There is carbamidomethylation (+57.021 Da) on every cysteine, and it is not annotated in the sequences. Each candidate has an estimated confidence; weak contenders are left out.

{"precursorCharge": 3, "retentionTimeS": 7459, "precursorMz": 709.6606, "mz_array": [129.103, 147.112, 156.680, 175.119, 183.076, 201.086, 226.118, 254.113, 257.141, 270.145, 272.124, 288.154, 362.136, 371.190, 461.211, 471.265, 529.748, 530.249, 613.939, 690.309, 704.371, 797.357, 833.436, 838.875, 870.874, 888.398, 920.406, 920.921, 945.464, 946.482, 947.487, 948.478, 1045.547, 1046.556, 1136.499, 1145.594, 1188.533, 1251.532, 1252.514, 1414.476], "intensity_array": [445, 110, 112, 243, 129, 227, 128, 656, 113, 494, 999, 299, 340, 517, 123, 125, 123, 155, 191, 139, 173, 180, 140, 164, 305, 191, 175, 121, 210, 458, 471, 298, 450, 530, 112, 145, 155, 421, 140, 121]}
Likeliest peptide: SSIVM[Oxidation]DVKPWDDETDM[Oxidation]VK (0.90)
Modified residues: oxidation on M5 and oxidation on M16
Calculated mass: 2125.9548 Da
Matched intensity: 24%
Bond coverage: 5 of 17
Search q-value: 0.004
Protein match: Translation elongation factor EF1B beta/delta subunit guanine nucleotide exchange domain-containing protein (LOC112287604, A9T0G3)
Residues: 148-165
Taxon: Physcomitrium patens
Observed mass: 2125.960 Da
Stretches of unproven order: S1-I3, D6-V7, K8-V17
Ions assigned: 147.112 is y1, 690.309 is y11++, 797.357 is y13++, 870.874 is y14++, 920.406 is y15++, 613.939 is y15+++, 288.154 is b3, 129.103 is y1-H2O, 838.875 is y14-CH4SO++, 270.145 is b3-H2O

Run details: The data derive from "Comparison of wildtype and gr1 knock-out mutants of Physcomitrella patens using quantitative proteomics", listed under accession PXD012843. The sample was sourced from Physcomitrium patens. Sample conditions: material: protonema; treatment: low light; mixed genotypes: wild type background (plastid roGFP2 sensor line) and gr1 knockout. Proteins were cut into peptides with trypsin. The instrument in this experiment was Q Exactive; ions were fragmented by HCD.